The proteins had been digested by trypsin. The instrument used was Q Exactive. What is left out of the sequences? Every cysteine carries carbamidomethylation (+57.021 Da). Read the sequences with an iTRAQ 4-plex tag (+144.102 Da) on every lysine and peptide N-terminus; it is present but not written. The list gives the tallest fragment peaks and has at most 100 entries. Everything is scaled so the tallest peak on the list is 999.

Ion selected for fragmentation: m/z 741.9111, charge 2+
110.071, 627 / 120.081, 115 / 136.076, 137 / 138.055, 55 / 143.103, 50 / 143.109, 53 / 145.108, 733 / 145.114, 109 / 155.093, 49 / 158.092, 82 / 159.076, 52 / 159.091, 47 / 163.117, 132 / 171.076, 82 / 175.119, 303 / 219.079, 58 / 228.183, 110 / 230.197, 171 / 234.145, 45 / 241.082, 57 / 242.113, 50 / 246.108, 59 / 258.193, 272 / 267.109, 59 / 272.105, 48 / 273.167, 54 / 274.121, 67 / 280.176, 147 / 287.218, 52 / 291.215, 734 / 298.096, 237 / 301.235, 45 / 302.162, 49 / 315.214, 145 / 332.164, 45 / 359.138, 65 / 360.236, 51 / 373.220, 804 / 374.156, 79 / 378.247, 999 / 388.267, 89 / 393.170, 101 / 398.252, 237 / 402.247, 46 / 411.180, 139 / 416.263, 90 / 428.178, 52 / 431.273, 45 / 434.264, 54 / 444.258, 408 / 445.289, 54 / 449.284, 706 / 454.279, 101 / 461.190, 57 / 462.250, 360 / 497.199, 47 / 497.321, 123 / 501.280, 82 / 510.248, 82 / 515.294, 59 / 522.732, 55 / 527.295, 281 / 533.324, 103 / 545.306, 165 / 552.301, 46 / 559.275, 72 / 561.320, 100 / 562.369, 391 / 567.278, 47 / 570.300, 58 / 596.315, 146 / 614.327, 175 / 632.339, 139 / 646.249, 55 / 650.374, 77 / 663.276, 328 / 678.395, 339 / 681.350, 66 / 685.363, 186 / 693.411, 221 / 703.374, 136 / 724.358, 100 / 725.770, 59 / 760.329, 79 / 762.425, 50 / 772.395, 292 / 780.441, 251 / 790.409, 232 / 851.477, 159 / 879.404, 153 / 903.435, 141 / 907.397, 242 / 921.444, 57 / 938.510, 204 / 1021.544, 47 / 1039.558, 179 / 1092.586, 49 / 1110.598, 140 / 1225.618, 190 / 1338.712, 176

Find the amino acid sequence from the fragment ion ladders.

The precursor, m/z 741.9111 with charge state 2+, has neutral mass 1481.808 Da.

For the y series, read from the C-terminus and start from water plus a proton (19.018):
y1 291.215: +272.197 = K(+144.10)
y2 378.247: +87.032 = S
y3 449.284: +71.037 = A
y4 562.369: +113.085 = L/I
y5 693.411: +131.042 = M
y6 780.441: +87.030 = S
y7 851.477: +71.036 = A
y8 938.510: +87.033 = S
y9 1039.558: +101.048 = T
y10 1110.598: +71.040 = A
y11 1225.618: +115.020 = D
Remainder from the last y ion to MH+: 257.20 = L/I with the terminal +144.10

Here is the b series, read from the N-terminus and starting from a proton (1.007):
b1 258.193: +257.186 = L/I with the terminal +144.10
b2 373.220: +115.027 = D
b3 444.258: +71.038 = A
b4 545.306: +101.048 = T
b5 632.339: +87.033 = S
b6 703.374: +71.035 = A
b7 790.409: +87.035 = S
b8 921.444: +131.035 = M

The match is the peptide IDATSASMLASK. Its calculated mass is 1481.800 Da. These steps cannot tell L from I.

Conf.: 0.90
Fragment assignments: 378.247 (y2+) | 373.220 (b2+) | 291.215 (y1+) | 145.108 (tag ion) | 449.284 (y3+) | 444.258 (b3+) | 562.369 (y4+) | 772.395 (b7-H2O+) | 527.295 (b4-H2O+) | 258.193 (b1+) | 780.441 (y6+) | 790.409 (b7+) | 693.411 (y5+) | 938.510 (y8+) | 1225.618 (y11+) | 685.363 (b6-H2O+) | 1039.558 (y9+) | 614.327 (b5-H2O+) | 230.197 (a1+) | 545.306 (b4+) | 851.477 (y7+) | 903.435 (b8-H2O+) | 1110.598 (y10+) | 632.339 (b5+) | 703.374 (b6+) | 416.263 (a3+) | 246.108 (internal-SAS) | 219.079 (internal-SM) | 921.444 (b8+) | 159.076 (internal-SA) | 360.236 (y2-H2O+) | 762.425 (y6-H2O+) | 1092.586 (y10-H2O+) | 1021.544 (y9-H2O+) | 332.164 (internal-SML) | 431.273 (y3-H2O+)